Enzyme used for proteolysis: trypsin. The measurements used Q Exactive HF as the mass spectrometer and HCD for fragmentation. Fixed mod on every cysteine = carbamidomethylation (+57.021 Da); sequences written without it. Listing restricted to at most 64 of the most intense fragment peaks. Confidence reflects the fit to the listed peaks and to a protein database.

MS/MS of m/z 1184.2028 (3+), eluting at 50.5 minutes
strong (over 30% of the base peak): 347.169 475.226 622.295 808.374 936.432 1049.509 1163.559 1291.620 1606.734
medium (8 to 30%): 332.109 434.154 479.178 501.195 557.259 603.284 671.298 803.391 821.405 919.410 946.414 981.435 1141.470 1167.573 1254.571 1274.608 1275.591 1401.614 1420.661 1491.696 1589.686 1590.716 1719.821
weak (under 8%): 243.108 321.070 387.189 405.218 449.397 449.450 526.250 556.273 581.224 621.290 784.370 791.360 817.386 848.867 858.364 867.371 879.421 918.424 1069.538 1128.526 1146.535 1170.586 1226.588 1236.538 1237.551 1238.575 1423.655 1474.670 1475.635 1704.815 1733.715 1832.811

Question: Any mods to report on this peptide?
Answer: No, nothing to report.

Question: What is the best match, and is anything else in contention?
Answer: EKESFSLCCLFSEDVLDAEQNIQWFQDGR
Estimated probability: 99%
Also possible: none

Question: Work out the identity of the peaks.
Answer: [(243.108, "internal QN"), (321.070, "internal CC"), (332.109, "internal SED"), (347.169, "y3"), (387.189, "b3"), (434.154, "internal LCC"), (475.226, "y4"), (479.178, "internal FSED"), (581.224, "internal CCLF"), (603.284, "b5-H2O"), (621.290, "b5"), (622.295, "y5"), (803.391, "b7-H2O"), (808.374, "y6"), (821.405, "b7"), (918.424, "y7-H2O"), (919.410, "y7-NH3"), (936.432, "y7"), (981.435, "b8"), (1049.509, "y8"), (1141.470, "b9"), (1146.535, "y9-NH3"), (1163.559, "y9"), (1236.538, "b10-H2O"), (1237.551, "b10-H2O 13C"), (1274.608, "y10-NH3"), (1291.620, "y10"), (1401.614, "b11"), (1420.661, "y11"), (1474.670, "y12-NH3"), (1491.696, "y12"), (1589.686, "y13-NH3"), (1606.734, "y13"), (1719.821, "y14")]

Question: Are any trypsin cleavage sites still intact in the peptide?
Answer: The enzyme failed to cut after K2, giving a count of 1.